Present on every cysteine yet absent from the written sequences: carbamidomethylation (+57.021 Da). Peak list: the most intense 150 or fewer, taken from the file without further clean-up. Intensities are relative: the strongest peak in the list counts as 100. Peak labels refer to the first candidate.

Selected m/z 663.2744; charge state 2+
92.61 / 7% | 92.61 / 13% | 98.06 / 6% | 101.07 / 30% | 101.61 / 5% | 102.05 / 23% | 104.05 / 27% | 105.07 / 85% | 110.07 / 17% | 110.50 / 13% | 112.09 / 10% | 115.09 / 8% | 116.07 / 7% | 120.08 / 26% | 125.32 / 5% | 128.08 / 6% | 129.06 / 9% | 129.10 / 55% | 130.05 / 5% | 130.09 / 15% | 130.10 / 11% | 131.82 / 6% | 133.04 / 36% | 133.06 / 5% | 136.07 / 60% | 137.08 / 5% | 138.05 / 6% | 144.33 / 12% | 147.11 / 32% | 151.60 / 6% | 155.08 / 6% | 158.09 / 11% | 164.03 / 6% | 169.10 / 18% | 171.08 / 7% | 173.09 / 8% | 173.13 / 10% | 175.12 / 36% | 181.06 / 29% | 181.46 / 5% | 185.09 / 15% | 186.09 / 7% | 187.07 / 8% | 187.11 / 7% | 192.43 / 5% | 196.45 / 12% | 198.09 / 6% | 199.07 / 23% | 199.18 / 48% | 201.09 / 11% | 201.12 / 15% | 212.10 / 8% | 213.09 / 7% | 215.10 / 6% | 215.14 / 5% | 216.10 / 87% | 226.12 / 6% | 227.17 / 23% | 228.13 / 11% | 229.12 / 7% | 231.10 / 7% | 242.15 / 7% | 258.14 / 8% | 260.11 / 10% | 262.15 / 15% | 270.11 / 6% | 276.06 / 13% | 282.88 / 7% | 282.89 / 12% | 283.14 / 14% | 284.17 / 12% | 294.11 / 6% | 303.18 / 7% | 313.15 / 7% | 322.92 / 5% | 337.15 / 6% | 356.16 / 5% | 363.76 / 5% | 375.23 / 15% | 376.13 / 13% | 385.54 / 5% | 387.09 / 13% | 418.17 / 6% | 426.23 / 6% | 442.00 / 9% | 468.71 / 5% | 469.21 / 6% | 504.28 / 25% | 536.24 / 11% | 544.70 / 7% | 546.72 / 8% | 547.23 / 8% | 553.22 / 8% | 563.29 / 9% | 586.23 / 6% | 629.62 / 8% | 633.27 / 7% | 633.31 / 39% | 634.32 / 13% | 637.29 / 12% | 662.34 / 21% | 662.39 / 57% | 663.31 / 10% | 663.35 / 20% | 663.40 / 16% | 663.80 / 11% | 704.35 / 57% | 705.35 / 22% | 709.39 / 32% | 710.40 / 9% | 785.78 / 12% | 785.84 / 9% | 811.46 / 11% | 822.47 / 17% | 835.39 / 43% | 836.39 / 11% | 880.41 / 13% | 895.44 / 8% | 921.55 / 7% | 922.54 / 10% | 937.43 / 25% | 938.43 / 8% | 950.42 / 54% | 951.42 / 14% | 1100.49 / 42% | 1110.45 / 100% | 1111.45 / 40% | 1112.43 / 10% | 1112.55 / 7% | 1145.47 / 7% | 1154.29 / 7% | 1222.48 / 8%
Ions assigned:
175.12 y1 +R
262.15 y2 +S
375.23 y3 +L
504.28 y4 +E
633.31 y5 +E
704.35 y6 +A
835.39 y7 +M
950.42 y8 +D
1110.45 y9 +C
216.10 b2 +SQ
376.13 b3 +C
158.09 y1-NH3
546.72 y9-H2O^2+
198.09 b2-H2O
199.07 b2-NH3
101.07 immonium Q
102.05 immonium E
104.05 immonium M
112.09 immonium R-NH3
133.04 immonium C(cam)
547.23 y9-H2O^2+ 13C
634.32 y5 13C
705.35 y6 13C
836.39 y7 13C
951.42 y8 13C
1111.45 y9 13C
Interpretation: SQCDMAEELSR
Certainty: 99%
Modifications: only the fixed ones; Elemental formula: C50H84N16O22S2; Theoretical neutral mass: 1324.5388 Da; Precursor mass error: -3.4 ppm; Share of listed intensity explained: 36%; Bond coverage: 9 of 10; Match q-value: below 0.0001; From protein: Taxilin alpha (TXLNA, A0A671TEY3); Location: 68-78; Order not shown by the fragments: S1-Q2

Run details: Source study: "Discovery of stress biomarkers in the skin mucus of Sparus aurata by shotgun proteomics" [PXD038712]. Taxonomy: Sparus aurata. Experimental condition: material: skin mucus; treatment: hypoxia. The protease used was trypsin. The instrument was Q Exactive.